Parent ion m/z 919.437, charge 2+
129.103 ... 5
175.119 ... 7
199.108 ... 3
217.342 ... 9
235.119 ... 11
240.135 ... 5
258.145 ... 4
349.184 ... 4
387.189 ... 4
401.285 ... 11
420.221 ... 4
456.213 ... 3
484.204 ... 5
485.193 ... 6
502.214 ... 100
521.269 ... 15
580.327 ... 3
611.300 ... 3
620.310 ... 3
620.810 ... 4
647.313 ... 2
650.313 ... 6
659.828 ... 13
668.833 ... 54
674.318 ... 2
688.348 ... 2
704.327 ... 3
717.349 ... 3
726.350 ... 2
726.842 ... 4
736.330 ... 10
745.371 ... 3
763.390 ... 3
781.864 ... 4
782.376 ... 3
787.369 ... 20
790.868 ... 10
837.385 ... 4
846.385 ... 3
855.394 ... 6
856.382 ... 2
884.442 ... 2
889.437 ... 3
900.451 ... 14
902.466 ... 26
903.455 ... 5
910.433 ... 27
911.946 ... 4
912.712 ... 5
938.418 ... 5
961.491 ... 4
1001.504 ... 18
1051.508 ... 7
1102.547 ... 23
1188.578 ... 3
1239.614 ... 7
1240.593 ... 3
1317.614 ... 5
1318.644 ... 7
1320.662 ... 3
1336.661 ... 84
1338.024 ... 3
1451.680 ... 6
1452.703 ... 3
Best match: KEEDPHTTLHETASSR (confidence 99%)
Mods: none
Elemental formula: C75H120N24O30
Backbone bonds with an ion: 14 of 15
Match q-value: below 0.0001
Neutral mass: 1836.859 Da
Marked peaks:
175.119  y1
235.119  int PH
240.135  b2-H2O
258.145  b2
349.184  y3
387.189  b3
420.221  y4
484.204  b4-H2O
485.193  b4-NH3
502.214  b4
521.269  y5
611.300  y11-H2O(2+)
620.310  y11(2+)
620.810  y11(2+)+i
650.313  y6
659.828  y12-H2O(2+)
668.833  y12(2+)
717.349  y13-H2O(2+)
726.350  y13(2+)
736.330  b6
781.864  y14-H2O(2+)
787.369  y7
790.868  y14(2+)
837.385  b7
846.385  y15-H2O(2+)
855.394  y15(2+)
900.451  y8
910.433  p-H2O(2+)
938.418  b8
1001.504  y9
1051.508  b9
1102.547  y10
1188.578  b10
1239.614  y11
1317.614  b11
1318.644  y12-H2O
1336.661  y12
1451.680  y13

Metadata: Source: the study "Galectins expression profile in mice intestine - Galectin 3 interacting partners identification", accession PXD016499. The sample analysed here came from Mus musculus. Jejunum enterocyte lysates (Triton X-100/NP40); lactose-agarose pull-down with on-bead trypsin/LysC digestion, or Gal3-His Ni-NTA pull-down, SDS-PAGE band, in-gel digestion, StageTip desalting; nanoLC-MS/MS on Q Exactive HF-X or Orbitrap Fusion. Experimental condition: strain: C57BL/6; material: jejunum enterocytes. The protease used was trypsin. Ions fragmented via HCD.